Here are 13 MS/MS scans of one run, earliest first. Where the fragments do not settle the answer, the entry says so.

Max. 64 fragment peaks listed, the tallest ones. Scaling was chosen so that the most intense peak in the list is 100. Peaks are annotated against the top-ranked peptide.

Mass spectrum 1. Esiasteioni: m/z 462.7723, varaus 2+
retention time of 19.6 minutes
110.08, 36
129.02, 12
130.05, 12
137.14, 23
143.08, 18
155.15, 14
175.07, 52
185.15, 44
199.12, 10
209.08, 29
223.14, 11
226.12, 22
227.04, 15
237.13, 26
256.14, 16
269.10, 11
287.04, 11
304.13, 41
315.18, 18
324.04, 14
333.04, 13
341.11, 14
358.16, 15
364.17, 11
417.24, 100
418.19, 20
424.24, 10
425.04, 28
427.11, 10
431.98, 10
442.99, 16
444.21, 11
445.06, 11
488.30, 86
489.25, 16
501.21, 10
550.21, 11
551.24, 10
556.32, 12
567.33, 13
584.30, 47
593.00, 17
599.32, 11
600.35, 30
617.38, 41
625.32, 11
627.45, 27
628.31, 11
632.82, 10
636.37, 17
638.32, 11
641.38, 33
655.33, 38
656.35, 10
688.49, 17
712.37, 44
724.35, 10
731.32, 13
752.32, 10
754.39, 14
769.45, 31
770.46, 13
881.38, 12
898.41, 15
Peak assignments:
155.15 y1
226.12 y2
424.24 y4
688.49 y6
237.13 b2
501.21 b4
600.35 b5
137.14 y1-H2O
209.08 a2 or y2-NH3
Assignment: HVTYVVAK(+8.01)
Certainty: 65%

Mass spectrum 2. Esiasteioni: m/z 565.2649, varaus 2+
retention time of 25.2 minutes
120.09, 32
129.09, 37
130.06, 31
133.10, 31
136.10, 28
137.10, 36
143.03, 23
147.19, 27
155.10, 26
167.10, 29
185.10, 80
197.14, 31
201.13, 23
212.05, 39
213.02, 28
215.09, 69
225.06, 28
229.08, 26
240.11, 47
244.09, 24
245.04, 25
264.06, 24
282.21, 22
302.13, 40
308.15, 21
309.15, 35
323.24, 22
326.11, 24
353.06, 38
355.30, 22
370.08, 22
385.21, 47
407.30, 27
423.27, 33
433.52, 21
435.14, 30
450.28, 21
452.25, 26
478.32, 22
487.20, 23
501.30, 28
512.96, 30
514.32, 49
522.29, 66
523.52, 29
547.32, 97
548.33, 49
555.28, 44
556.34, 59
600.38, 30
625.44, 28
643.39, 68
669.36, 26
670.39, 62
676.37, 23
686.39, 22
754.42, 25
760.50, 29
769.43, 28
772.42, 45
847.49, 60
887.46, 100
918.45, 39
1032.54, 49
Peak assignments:
185.10 y1
385.21 y3
514.32 y4
643.39 y5
772.42 y6
887.46 y7
487.20 b4
167.10 y1-H2O
754.42 y6-H2O
215.09 a2
556.34 p-H2O^2
Assignment: ELDEEESIR(+10.01)
Certainty: 99%
Theoretical neutral mass: 1128.5174 Da; Precursor error: -1.9 ppm; Backbone bonds with an ion: 6 of 8; Protein: KIF-binding protein (KIFBP, Q96EK5)

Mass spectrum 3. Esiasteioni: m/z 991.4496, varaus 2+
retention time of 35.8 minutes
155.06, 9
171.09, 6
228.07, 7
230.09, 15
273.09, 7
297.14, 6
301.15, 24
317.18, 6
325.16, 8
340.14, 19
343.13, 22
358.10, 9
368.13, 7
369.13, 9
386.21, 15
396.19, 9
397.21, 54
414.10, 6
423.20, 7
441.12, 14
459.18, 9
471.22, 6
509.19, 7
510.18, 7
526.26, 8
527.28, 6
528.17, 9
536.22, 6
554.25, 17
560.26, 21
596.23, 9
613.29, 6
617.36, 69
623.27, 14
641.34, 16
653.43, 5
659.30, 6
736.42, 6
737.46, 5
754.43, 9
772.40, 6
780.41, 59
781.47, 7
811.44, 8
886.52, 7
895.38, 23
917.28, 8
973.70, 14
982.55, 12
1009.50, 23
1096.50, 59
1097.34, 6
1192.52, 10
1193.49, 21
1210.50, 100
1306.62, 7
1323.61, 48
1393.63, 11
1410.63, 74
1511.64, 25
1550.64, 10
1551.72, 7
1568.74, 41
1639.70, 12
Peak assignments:
155.06 y1
340.14 y3
397.21 y4
560.26 y5
617.36 y6
780.41 y7
895.38 y8
1009.50 y9
1096.50 y10
1210.50 y11
1323.61 y12
1410.63 y13
1511.64 y14
1568.74 y15
1639.70 y16
171.09 b2
228.07 b3
343.13 b4
414.10 b5
471.22 b6
659.30 b8
772.40 b9
886.52 b10
1192.52 y11-H2O
1193.49 y11-NH3
1306.62 y12-NH3
653.43 y12-H2O^2
1393.63 y13-NH3
1550.64 y15-H2O
811.44 y16-H2O^2
325.16 b4-H2O
396.19 b5-H2O
554.25 b7-H2O
641.34 b8-H2O
754.43 b9-H2O
386.21 a5
982.55 p-H2O^2
781.47 y7 iso1
1097.34 y10 iso1
Assignment: IGGDAGTSLNSNDYGYGGQK(+8.01)
Certainty: 99%
Theoretical neutral mass: 1980.8905 Da; Precursor error: -2.9 ppm; Backbone bonds with an ion: 17 of 19; Protein: Far upstream element-binding protein 1 (FUBP1, Q96AE4)

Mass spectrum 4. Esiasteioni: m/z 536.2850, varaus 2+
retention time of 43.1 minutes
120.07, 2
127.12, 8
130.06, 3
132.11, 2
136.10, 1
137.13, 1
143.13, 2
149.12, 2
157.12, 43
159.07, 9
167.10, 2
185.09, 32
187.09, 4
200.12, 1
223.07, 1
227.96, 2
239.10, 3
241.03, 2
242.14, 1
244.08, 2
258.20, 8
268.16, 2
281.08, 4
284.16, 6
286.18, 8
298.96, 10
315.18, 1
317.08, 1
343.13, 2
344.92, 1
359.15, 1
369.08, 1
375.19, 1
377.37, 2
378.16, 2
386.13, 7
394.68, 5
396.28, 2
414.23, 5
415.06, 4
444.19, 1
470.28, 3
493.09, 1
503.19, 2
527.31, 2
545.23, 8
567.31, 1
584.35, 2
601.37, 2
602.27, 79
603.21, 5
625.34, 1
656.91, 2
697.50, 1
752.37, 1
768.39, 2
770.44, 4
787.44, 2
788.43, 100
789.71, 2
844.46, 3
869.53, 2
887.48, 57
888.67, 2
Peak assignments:
286.18 y2
414.23 y3
545.23 y4
602.27 y5
788.43 y6
394.68 y6^2
887.48 y7
284.16 b3
470.28 b4
268.16 y2-H2O
396.28 y3-H2O
584.35 y5-H2O
770.44 y6-H2O
157.12 a2
185.09 y1 or b2
159.07 immonium W
603.21 y5 iso1
888.67 y7 iso1
Assignment: AIVWGMQTR(+10.01)
Certainty: 99%
Theoretical neutral mass: 1070.5571 Da; Precursor error: -1.5 ppm; Backbone bonds with an ion: 6 of 8; Protein: ATP-citrate synthase (ACLY, P53396)

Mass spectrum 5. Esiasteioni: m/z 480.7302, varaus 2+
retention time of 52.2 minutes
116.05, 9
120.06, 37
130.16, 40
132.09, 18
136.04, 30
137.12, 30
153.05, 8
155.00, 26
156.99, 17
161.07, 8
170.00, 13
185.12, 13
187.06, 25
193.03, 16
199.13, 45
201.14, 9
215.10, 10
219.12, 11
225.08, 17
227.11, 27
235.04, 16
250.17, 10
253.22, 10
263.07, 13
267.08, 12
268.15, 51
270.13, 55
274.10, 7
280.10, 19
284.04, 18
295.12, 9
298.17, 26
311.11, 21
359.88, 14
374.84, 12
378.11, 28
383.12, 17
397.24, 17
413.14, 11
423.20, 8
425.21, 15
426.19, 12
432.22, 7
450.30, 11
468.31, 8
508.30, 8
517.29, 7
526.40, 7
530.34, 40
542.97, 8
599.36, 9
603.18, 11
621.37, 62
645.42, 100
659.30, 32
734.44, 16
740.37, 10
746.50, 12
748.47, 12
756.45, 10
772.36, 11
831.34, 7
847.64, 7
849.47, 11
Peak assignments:
155.00 y1
268.15 y2
383.12 y3
530.34 y4
645.42 y5
831.34 y6
137.12 y1-H2O
250.17 y2-H2O
298.17 b2-H2O
413.14 b3-H2O
120.06 immonium F
Assignment: EWDFDLK(+8.01)
Certainty: 99%
Theoretical neutral mass: 959.4480 Da; Precursor error: -2.2 ppm; Backbone bonds with an ion: 6 of 6; Protein: Translation machinery-associated protein 16 (TMA16, Q96EY4)

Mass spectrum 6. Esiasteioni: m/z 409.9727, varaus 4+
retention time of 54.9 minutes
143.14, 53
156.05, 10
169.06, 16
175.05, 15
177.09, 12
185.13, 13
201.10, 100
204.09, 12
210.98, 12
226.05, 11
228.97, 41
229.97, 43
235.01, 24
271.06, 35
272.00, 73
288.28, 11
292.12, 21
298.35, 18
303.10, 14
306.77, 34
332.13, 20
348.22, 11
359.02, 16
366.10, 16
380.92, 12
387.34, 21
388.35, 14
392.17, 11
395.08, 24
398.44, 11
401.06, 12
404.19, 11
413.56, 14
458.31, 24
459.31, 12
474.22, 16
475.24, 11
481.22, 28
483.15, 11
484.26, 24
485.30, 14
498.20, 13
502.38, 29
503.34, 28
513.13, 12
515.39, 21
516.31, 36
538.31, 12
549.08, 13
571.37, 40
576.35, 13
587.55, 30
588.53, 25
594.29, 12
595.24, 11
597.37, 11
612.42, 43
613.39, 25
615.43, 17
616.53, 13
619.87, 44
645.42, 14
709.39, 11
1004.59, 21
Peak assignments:
474.22 y8^2
571.37 y9^2
619.87 y10^2
516.31 b9-H2O^2
143.14 a2
Assignment: AVDIPH(+57.02)MDIEALKK
Certainty: 30%
Alternative assignments: AVDIPHM(+57.02)DIEALKK 15%; AVDIPHMDIEALK(+57.02)K 10%; AVDIPHMDIE(+57.02)ALKK 5%
Same sequence; the site is what is uncertain.

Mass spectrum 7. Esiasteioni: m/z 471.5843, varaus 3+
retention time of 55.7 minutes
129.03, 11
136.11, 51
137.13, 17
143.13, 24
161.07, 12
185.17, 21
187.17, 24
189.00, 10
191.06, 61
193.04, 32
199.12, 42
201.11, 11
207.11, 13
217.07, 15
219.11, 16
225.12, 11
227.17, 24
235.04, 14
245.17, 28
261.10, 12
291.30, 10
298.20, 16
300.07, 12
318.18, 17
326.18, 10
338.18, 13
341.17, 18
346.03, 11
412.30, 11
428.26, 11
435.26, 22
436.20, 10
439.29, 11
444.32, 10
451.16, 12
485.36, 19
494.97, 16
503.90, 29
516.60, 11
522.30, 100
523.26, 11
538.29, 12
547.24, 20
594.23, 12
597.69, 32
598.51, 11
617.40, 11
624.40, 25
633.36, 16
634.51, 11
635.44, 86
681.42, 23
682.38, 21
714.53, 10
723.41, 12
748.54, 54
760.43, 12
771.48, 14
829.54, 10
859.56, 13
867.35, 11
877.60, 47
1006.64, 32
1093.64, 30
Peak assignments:
185.17 y1
298.20 y2
435.26 y3
522.30 y4
635.44 y5
748.54 y6
877.60 y7
439.29 y7^2
1006.64 y8
503.90 y8^2
1093.64 y9
547.24 y9^2
597.69 y10^2
633.36 y11^2
219.11 b2
617.40 y5-H2O
859.56 y7-H2O
201.11 b2-H2O
760.43 b7-H2O
191.06 a2
523.26 y4 iso1
Assignment: FATSEELLSHLR(+10.01)
Certainty: 99%
Theoretical neutral mass: 1411.7335 Da; Precursor error: -1.7 ppm; Backbone bonds with an ion: 11 of 11

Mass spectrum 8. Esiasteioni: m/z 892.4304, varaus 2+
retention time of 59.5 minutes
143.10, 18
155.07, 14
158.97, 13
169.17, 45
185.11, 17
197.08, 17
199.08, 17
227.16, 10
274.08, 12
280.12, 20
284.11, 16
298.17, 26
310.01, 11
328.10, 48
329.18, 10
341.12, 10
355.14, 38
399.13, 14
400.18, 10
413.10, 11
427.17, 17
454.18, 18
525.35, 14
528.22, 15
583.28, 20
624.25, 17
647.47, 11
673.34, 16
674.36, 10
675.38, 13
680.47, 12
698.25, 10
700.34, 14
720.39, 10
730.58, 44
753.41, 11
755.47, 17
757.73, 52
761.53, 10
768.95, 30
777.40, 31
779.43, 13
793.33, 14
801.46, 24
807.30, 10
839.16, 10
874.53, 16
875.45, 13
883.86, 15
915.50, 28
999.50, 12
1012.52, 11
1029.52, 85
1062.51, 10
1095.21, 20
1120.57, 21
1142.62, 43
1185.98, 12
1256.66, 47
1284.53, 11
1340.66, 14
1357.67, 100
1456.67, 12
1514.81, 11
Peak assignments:
155.07 y1
284.11 y2
355.14 y3
454.18 y4
583.28 y5
730.58 y6
801.46 y7
915.50 y8
1029.52 y9
1142.62 y10
1256.66 y11
1357.67 y12
1456.67 y13
777.40 y14^2
328.10 b3
427.17 b4
528.22 b5
755.47 b7
1012.52 y9-NH3
1340.66 y12-NH3
310.01 b3-H2O
624.25 b6-H2O
399.13 a4
Assignment: DDPVTNLNNAFEVAEK(+8.01)
Certainty: 99%
Theoretical neutral mass: 1782.8516 Da; Precursor error: -3.0 ppm; Backbone bonds with an ion: 14 of 15; Protein: Alpha-actinin-4 (ACTN4, O43707)

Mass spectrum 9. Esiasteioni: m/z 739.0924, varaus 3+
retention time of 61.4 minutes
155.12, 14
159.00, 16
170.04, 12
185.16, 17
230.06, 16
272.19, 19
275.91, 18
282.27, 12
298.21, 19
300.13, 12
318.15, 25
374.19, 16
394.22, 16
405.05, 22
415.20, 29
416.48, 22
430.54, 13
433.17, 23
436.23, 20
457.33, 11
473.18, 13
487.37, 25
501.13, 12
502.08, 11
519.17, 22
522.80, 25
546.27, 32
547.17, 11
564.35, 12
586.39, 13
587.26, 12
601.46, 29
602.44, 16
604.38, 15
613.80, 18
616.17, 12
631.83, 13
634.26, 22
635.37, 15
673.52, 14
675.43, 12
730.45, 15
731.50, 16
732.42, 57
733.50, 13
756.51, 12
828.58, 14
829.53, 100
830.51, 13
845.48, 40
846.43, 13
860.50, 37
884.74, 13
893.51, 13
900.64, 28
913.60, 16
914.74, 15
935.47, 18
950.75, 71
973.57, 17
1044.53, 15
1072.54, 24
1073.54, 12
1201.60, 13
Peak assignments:
155.12 y1
436.23 y4
564.35 y5
732.42 y7
829.53 y8
900.64 y9
1072.54 y11
586.39 y12^2
374.19 b8^2
973.57 b10
487.37 b10^2
1044.53 b11
522.80 b11^2
546.27 y5-H2O
860.50 b9 or y18^2
547.17 y5-H2O iso1
733.50 y7 iso1
830.51 y8 iso1
1073.54 y11 iso1
Assignment: SLHSAGPPLLAVTAAPPAQPLAK(+8.01)
Certainty: 99%
Theoretical neutral mass: 2214.2616 Da; Precursor error: -2.8 ppm; Backbone bonds with an ion: 10 of 22; Protein: Bromodomain-containing protein 2 (BRD2, P25440)

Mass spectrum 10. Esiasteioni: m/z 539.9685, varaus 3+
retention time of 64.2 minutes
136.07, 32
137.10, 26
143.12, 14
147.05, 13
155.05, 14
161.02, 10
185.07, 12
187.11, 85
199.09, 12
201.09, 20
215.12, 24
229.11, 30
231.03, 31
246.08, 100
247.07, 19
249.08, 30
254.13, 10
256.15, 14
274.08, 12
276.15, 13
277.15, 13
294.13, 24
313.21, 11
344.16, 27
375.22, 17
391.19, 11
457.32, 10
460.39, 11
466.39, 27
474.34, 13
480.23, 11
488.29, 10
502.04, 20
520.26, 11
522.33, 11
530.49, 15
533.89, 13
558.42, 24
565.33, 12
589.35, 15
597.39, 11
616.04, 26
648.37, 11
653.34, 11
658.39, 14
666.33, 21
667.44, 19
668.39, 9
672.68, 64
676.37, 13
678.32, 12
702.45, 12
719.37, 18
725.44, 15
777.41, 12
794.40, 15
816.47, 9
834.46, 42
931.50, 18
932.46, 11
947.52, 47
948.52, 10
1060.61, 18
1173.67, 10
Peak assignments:
155.05 y1
254.13 y2
391.19 y3
520.26 y4
648.37 y5
719.37 y6
834.46 y7
947.52 y8
474.34 y8^2
1060.61 y9
1173.67 y10
215.12 b2
558.42 b5
187.11 a2
702.45 y12^2 or y6-NH3
948.52 y8 iso1
Assignment: TLTELILDAQEHVK(+8.01)
Certainty: 99%
Theoretical neutral mass: 1616.8865 Da; Precursor error: -1.7 ppm; Backbone bonds with an ion: 11 of 13; Protein: Nucleolar transcription factor 1 (UBTF, P17480)

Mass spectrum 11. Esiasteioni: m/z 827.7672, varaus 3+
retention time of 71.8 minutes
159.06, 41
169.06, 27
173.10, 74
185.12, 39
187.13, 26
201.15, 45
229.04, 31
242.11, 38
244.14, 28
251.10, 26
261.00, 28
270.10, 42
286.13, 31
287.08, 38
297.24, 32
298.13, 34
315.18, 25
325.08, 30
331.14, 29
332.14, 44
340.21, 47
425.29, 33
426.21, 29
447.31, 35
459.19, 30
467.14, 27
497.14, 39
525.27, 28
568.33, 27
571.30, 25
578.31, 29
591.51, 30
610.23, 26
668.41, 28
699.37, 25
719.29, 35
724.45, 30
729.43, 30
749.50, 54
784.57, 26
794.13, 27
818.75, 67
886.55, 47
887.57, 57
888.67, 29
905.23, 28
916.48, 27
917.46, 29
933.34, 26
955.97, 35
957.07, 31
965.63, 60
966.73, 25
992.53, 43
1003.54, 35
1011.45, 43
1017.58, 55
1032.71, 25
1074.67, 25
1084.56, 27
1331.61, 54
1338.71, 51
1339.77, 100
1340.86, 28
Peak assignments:
185.12 y1
719.29 y5
1017.58 y8
1331.61 y10
955.97 y16^2
1084.56 y18^2
201.15 b2
571.30 b5
668.41 b6
331.14 y2-NH3
173.10 a2
794.13 y13^2 or y20^3
159.06 immonium W
Assignment: TVLQEPVQAAIWQALNHYAYR(+10.01)
Certainty: 99%
Theoretical neutral mass: 2480.2840 Da; Precursor error: -1.7 ppm; Backbone bonds with an ion: 8 of 20; Protein: Cell division cycle protein 27 homolog (CDC27, P30260)

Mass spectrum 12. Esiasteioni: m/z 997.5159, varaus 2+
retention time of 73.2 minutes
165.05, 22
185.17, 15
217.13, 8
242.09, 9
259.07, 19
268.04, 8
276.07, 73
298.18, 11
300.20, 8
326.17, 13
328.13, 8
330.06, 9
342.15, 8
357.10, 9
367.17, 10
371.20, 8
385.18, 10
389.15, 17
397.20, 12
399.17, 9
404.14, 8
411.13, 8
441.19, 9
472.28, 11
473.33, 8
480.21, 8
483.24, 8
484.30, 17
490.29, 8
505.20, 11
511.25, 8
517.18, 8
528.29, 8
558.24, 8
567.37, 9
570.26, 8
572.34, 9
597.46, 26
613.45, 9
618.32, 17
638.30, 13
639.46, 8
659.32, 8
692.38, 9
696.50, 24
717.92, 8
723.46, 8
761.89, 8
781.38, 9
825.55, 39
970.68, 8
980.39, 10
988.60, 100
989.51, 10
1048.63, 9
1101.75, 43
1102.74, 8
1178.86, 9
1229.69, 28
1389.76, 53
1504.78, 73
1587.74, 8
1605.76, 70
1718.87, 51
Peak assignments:
185.17 y1
298.18 y2
397.20 y3
484.30 y4
597.46 y5
696.50 y6
825.55 y7
1101.75 y9
1229.69 y10
1389.76 y11
1504.78 y12
1605.76 y13
1718.87 y14
276.07 b2
389.15 b3
490.29 b4
1587.74 y13-H2O
259.07 b2-NH3
371.20 b3-H2O
472.28 b4-H2O
1102.74 y9 iso1
Assignment: FQLTDC(+57.02)QIYEVLSVIR(+10.01)
Certainty: 99%
Theoretical neutral mass: 1993.0218 Da; Precursor error: -2.3 ppm; Backbone bonds with an ion: 13 of 15; Protein: Dihydropyrimidinase-related protein 2 (DPYSL2, Q16555)

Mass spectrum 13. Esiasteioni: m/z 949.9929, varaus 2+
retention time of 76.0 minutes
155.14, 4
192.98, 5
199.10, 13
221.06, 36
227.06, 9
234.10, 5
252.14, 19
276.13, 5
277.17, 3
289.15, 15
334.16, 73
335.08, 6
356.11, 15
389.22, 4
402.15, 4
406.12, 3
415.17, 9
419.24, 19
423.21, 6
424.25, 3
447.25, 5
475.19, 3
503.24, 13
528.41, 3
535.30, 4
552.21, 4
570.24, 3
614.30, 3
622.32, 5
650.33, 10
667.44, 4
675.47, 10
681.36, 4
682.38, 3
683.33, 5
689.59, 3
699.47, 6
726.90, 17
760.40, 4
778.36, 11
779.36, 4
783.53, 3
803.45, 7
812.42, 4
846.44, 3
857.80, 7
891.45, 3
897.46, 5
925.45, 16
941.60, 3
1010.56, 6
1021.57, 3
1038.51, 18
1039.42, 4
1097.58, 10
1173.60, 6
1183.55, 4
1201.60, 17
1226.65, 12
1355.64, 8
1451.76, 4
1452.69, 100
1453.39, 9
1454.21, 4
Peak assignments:
155.14 y1
252.14 y2
415.17 y3
528.41 y4
675.47 y5
803.45 y6
1097.58 y8
1226.65 y9
1355.64 y10
1452.69 y11
726.90 y11^2
783.53 y12^2
221.06 b2
334.16 b3
447.25 b4
234.10 y2-H2O
192.98 a2
419.24 a4
Assignment: YGLIPEEFFQFLYPK(+8.01)
Certainty: 99%
Theoretical neutral mass: 1897.9746 Da; Precursor error: -1.8 ppm; Backbone bonds with an ion: 12 of 14; Protein: ATP synthase peripheral stalk subunit b, mitochondrial (ATP5PB, P24539)

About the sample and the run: The sample is from Homo sapiens. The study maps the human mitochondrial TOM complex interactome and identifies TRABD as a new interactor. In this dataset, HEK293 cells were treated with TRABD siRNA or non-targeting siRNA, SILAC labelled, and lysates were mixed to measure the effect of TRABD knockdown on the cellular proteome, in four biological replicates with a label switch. Sample details: strain: HEK293 Flp-In T-REx; material: whole cell lysate; medium: SILAC DMEM high glucose with 10% dialyzed FBS; time: 72 h after siRNA transfection; silac mix: TRABD siRNA versus non-targeting siRNA. Digest: trypsin. Mass spectrometer: Orbitrap Ascend. Fragmentation method: HCD. Fragment tolerance: 0.5 m/z.